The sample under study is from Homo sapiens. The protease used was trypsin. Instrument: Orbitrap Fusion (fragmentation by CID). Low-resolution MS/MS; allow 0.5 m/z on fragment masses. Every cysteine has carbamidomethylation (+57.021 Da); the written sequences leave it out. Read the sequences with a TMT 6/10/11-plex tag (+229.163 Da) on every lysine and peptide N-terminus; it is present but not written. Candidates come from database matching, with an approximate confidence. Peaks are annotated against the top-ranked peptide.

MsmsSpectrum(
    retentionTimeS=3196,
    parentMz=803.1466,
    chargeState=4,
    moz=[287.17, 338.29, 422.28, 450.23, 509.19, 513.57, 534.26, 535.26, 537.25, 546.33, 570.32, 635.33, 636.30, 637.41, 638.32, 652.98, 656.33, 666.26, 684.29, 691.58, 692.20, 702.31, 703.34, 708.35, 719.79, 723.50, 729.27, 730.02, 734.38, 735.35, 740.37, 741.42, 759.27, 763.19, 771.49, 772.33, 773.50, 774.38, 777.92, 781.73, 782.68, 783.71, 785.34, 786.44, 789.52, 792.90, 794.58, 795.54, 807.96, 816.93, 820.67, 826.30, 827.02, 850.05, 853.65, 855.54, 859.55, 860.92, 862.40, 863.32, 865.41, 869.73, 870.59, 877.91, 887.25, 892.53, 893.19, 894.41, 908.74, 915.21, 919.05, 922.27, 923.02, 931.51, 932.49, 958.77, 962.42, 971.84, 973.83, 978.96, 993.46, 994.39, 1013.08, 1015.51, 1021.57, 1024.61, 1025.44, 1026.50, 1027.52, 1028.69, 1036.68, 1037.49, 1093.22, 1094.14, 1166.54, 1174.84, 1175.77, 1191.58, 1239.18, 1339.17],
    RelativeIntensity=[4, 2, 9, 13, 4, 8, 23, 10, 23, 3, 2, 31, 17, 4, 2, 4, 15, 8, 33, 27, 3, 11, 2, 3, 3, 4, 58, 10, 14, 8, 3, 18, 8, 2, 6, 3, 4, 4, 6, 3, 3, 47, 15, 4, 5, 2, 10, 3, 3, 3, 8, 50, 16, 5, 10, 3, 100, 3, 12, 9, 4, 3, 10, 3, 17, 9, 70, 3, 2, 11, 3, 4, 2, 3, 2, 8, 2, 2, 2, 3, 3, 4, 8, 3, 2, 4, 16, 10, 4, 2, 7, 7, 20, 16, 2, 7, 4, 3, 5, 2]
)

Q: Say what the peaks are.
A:
mz,ion
338.29,y_2+
534.26,y_4+
635.33,y_5+
734.38,y_6+
862.40,y_7+
1025.44,y_8+
684.29,y_11++
741.42,y_12++
807.96,b_12++
978.96,b_15++
691.58,b_16+++
1093.22,b_17++
729.27,b_17+++
783.71,b_18+++
826.30,b_19+++
893.19,b_21+++
740.37,b_5-NH3+
1037.49,b_7-NH3+
535.26,y_4+ iso1
636.30,y_5+ iso1
735.35,y_6+ iso1
1026.50,y_8+ iso1

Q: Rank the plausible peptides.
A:
- RQATAHCPNSYVNNNDIYQVTPVYR [98%]